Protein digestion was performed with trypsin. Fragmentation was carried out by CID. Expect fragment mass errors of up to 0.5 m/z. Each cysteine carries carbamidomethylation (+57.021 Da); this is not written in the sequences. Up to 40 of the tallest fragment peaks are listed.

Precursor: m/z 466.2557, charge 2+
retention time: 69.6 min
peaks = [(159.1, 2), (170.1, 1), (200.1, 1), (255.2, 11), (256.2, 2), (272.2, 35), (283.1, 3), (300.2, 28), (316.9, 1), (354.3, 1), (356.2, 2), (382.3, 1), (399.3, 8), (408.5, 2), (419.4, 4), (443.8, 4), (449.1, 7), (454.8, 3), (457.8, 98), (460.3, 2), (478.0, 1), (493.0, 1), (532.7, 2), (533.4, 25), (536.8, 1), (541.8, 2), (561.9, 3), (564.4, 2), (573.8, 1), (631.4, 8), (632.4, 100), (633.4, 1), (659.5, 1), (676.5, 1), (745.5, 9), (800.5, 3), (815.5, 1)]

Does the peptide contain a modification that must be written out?
Modified: yes (a heavy SILAC label on R7).

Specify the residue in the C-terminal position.
The residue is arginine (R).

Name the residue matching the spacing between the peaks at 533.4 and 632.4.
The peaks are 99.0 apart, matching valine (V) with residue mass 99.1.

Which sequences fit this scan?
WLVNYAR(+10.01)
Match confidence: near certain
Alternatives: n/a

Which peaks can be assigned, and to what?
272.2 a2+, 300.2 b2+, 399.3 b3+, 419.4 y3+, 533.4 y4+, 632.4 y5+, 633.4 y5+ M+1, 745.5 y6+

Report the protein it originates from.
Small ribosomal subunit protein uS7 (rpsG, A6QEJ8), residues 103 to 109.